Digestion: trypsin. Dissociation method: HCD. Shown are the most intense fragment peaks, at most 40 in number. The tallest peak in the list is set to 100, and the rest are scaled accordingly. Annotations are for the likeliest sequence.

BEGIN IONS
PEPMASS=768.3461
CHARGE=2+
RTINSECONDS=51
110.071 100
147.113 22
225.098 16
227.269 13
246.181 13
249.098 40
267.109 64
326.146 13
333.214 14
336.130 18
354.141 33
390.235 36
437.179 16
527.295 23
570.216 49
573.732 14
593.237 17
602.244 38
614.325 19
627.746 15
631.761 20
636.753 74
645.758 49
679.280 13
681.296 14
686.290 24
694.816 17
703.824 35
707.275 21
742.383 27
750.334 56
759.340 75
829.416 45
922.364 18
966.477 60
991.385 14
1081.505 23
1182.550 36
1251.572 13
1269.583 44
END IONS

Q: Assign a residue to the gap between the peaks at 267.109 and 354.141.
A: The step is 87.032; serine (S) has residue mass 87.032 and matches it.

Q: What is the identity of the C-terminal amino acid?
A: K = lysine.

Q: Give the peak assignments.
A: 147.113 is y1 +K; 246.181 is y2 +V; 333.214 is y3 +S; 390.235 is y4 +G; 527.295 is y5 +H; 614.325 is y6 +S; 742.383 is y8 +GA; 829.416 is y9 +S; 966.477 is y10 +H; 1081.505 is y11 +D; 1182.550 is y12 +T; 1269.583 is y13 +S; 703.824 is y14++ +H; 267.109 is b2 +[Acetyl]-SH; 354.141 is b3 +S; 570.216 is b5 +TD; 707.275 is b6 +H; 922.364 is b9 +SGA; 573.732 is b11++ +SH; 602.244 is b12++ +G; 645.758 is b13++ +S; 1251.572 is y13-H2O; 694.816 is y14-H2O++; 249.098 is b2-H2O; 336.130 is b3-H2O; 437.179 is b4-H2O; 991.385 is b10-H2O; 593.237 is b12-H2O++; 636.753 is b13-H2O++; 686.290 is b14-H2O++; 326.146 is a3; 679.280 is a6; 759.340 is p-H2O++; 225.098 is int. HS; 110.071 is immonium H

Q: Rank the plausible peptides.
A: [Acetyl]-SHSTDHSGASHGSVK
Probability: 99%